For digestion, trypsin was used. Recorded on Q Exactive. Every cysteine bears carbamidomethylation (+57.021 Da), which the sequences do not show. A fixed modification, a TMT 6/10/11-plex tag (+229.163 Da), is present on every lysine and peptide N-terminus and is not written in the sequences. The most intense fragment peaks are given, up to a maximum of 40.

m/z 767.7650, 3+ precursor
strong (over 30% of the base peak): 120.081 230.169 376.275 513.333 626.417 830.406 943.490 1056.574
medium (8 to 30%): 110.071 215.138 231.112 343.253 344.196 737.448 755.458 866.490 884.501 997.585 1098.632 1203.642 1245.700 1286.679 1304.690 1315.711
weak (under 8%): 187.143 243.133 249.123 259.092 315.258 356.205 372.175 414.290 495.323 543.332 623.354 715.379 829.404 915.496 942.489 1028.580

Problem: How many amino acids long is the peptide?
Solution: It contains 16 residues.

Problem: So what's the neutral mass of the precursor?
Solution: 2300.273 Da, found by subtracting 1.00728 from the m/z and multiplying the difference by 3.

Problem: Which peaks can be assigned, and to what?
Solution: 376.275 is y1; 513.333 is y2; 626.417 is y3; 755.458 is y4; 884.501 is y5; 997.585 is y6; 1098.632 is y7; 1245.700 is y8; 623.354 is y8++; 343.253 is b1; 414.290 is b2; 543.332 is b3; 715.379 is b5; 830.406 is b6; 943.490 is b7; 1056.574 is b8; 1203.642 is b9; 1304.690 is b10; 495.323 is y2-H2O; 737.448 is y4-H2O; 866.490 is y5-H2O; 1286.679 is b10-H2O; 315.258 is a1; 915.496 is a7; 1028.580 is a8; 187.143 is int TL-CO; 215.138 is int TL; 231.112 is int FT-H2O; 243.133 is int LE; 249.123 is int FT; 259.092 is int EE; 372.175 is int LEE; 110.071 is imm H; 120.081 is imm F; 230.169 is intact tag

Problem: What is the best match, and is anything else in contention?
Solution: LAEDGDLLFTLEELHK
Confidence in the match: 0.99
Other possibilities: -

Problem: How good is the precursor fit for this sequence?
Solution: Using the theoretical m/z of 767.7629, one obtains an error of +2.7 ppm.